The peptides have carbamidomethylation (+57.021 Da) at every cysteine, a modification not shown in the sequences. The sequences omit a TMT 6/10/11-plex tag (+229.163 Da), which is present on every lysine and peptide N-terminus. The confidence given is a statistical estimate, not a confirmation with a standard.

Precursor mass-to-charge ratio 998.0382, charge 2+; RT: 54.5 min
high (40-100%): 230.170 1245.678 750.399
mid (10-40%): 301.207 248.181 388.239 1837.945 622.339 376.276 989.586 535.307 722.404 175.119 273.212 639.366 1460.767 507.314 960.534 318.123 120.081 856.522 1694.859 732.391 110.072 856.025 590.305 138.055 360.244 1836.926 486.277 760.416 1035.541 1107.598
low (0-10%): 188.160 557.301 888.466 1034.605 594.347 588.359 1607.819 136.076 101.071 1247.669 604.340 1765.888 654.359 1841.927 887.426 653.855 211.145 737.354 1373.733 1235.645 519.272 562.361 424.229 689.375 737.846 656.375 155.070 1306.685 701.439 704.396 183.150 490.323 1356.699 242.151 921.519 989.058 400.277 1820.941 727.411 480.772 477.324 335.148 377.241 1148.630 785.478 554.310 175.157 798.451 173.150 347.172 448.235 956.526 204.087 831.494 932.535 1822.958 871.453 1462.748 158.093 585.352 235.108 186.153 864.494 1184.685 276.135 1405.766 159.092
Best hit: ASFSQPLFQAVAAICR
Probability: 99%
Other contenders: none close
PTMs: only the fixed ones | Formula: C87[13C]4H144N23[15N]O24S | Precursor mass error: +0.4 ppm | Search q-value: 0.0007 | Measured neutral mass: 1994.062 Da | Order not shown by the fragments: none
Fragment matches:
- tag ion, 230.17
- y11, 1245.68
- b5, 750.40
- b1, 301.21
- b2, 388.24
- b4, 622.34
- b3, 535.31
- a5, 722.40
- y1, 175.12
- a1, 273.21
- y13, 1460.77
- a3, 507.31
- b7, 960.53
- y2-NH3, 318.12
- imm(F), 120.08
- y15, 1694.86
- b5-H2O, 732.39
- y5, 590.31
- a2, 360.24
- y7, 760.42
- y9, 1035.54
- b8, 1107.60
- y8, 888.47
- a4, 594.35
- y14, 1607.82
- imm(Q), 101.07
- int PL, 211.15
- y12, 1373.73
- b9, 1235.65
- y4, 519.27
- y6, 689.38
- int PLFQAV, 656.38
- b10, 1306.69
- int PL-CO, 183.15
- y12-NH3, 1356.70
- int AVA, 242.15
- b15, 1820.94
- y2, 335.15
- y10, 1148.63
- int FQA, 347.17
- y3, 448.24
- a7, 932.54
- y8-NH3, 871.45
- y1-NH3, 158.09
- int SF, 235.11
- int FQ, 276.14
- b11, 1405.77

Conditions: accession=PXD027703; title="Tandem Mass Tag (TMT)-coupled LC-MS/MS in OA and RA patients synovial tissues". The sample was obtained from Homo sapiens. Sample conditions: run type: fraction series; material: synovial tissue; mixed groups: rheumatoid arthritis pools and osteoarthritis pools; extract: high pH reversed-phase peptide fraction. Protease used: trypsin. The instrument in this experiment was Q Exactive; ions were fragmented by HCD.